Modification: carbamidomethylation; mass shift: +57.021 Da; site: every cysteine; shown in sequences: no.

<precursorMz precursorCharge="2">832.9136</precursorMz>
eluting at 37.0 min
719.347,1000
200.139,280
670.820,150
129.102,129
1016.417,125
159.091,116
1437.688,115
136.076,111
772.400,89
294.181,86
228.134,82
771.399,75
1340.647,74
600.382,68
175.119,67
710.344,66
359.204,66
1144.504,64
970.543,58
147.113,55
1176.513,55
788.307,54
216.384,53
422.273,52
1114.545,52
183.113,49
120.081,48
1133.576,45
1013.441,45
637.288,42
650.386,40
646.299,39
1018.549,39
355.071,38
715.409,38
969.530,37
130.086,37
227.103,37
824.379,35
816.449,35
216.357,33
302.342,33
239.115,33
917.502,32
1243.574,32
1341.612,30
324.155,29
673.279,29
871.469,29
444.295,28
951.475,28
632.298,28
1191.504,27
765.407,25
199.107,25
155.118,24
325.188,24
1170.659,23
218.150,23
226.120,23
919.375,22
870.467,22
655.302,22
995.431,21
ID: NIPPEYADDLDKFK
Posterior probability: 99%
Modifications: none
Elemental formula: C76H113N17O25
Monoisotopic mass: 1663.8094 Da
Precursor mass error: +2.0 ppm
Matched intensity: 59%
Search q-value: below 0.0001
Annotated peaks:
719.347,y(12)++
200.139,a(2)
670.820,y(11)++
129.102,y(1)-H2O
1437.688,y(12)
136.076,imm(Y)
294.181,y(2)
228.134,b(2)
1340.647,y(11)
710.344,y(12)-H2O++
147.113,y(1)
422.273,y(3)
1114.545,y(9)
120.081,imm(F)
650.386,y(5)
130.086,y(1)-NH3
227.103,int(PE)
1243.574,y(10)
324.155,int(PPE)
673.279,int(PPEYAD)
951.475,y(8)
765.407,y(6)
199.107,int(PE-CO)
325.188,b(3)

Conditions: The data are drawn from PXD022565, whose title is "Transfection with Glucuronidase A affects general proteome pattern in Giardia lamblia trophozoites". This sample is of Giardia duodenalis assemblage B origin. Trophozoite pellets lysed in 8 M urea, reduced, alkylated, acetone precipitated, trypsin digested; 500 ng injected in triplicate on EASY-nLC 1000 C18 60 min gradient, Q Exactive HF, top-15 data-dependent acquisition. Conditions of this sample: strain: WBC6; material: trophozoites; genotype: wild type (untransfected); medium: modified TYI-S-33. The peptides come from proteins digested with trypsin. The mass spectrometer used was Q Exactive HF, with HCD as the fragmentation method.